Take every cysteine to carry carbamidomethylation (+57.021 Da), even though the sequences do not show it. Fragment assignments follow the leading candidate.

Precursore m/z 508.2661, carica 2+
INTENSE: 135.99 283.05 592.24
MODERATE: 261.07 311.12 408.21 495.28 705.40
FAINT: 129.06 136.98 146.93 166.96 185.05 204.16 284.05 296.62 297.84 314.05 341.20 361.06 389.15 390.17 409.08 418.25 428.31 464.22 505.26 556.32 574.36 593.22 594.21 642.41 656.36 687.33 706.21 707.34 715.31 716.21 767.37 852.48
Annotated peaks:
204.16  y2
261.07  y3
408.21  y4
495.28  y5
592.24  y6
296.62  y6^2
705.40  y7
852.48  y8
311.12  b2
129.06  y1-18
574.36  y6-18
687.33  y7-18
283.05  a2
409.08  y4 isotope
593.22  y6 isotope
706.21  y7 isotope
Suggested sequence: YFIPSFGGK - confident
Modified residues: none | Formula: C51H70N10O12 | Calculated monoisotopic mass: 1014.5175 Da | Mass error: +0.2 ppm | Backbone bonds with an ion: 7 of 8 | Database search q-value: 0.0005 | Organism: Danio rerio | Precursor neutral mass: 1014.518 Da

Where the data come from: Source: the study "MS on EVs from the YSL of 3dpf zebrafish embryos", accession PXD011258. The analysed material came from Danio rerio. Proteolytic enzyme: trypsin. Tandem mass spectra were obtained on LTQ Orbitrap by means of HCD fragmentation. Fragments were measured at unit resolution, so match them within 0.5 m/z.